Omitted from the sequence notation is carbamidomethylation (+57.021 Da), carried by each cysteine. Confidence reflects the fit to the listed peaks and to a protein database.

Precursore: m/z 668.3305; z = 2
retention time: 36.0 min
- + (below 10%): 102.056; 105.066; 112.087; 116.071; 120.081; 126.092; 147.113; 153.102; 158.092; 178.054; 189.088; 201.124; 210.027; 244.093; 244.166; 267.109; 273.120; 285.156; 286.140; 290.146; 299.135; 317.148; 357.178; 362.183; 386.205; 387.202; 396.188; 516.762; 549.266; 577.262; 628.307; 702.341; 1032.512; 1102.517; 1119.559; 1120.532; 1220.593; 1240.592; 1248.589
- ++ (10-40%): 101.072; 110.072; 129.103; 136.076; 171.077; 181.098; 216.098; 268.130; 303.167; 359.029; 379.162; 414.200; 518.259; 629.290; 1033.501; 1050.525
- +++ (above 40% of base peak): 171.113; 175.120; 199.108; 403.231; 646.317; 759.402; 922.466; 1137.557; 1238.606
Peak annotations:
| m/z | ion |
|---|---|
| 1137.557 | y9 |
| 922.466 | y7 |
| 171.113 | a2 |
| 759.402 | y6 |
| 175.120 | y1 |
| 1238.606 | y10 |
| 199.108 | b2 |
| 646.317 | y5 |
| 403.231 | y3 |
| 1050.525 | y8 |
| 181.098 | b2-H2O |
| 268.130 | b3-H2O |
| 518.259 | y4 |
| 216.098 | int(SQ) |
| 1033.501 | y8-NH3 |
| 414.200 | b4 |
| 101.072 | imm. Q |
| 629.290 | y5-NH3 |
| 136.076 | imm. Y |
| 379.162 | int(SQY) |
| 171.077 | int(TS-H2O) |
| 286.140 | b3 |
| 396.188 | b4-H2O |
| 1120.532 | y9-NH3 |
| 549.266 | a5 |
| 577.262 | b5 |
| 1220.593 | y10-H2O |
| 386.205 | y3-NH3 |
| 290.146 | y2 |
| 516.762 | y8-H2O(2+) |
| 628.307 | y5-H2O |
| 158.092 | y1-NH3 |
| 299.135 | int(TSQ-H2O) |
| 1032.512 | y8-H2O |
| 189.088 | int(TS) |
| 317.148 | int(TSQ) |
| 273.120 | y2-NH3 |
| 244.093 | int(QD) |
| 112.087 | imm. R-NH3 |
| 357.178 | int(LQD) |
Top hit: PTSQYLQDLDR (prob. 99%)
Molecular formula: C57H90N16O21
Calculated mass: 1334.6466 Da
Precursor mass error: -0.1 ppm
Matched intensity: 84%
Cleavages seen: 10 of 10
Species: Gibberella zeae
Stretches of unproven order: none

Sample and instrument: organism=Fusarium graminearum. Sample conditions: extract: stress granule-enriched fraction. Digestion enzyme: trypsin. Instrument | Q Exactive.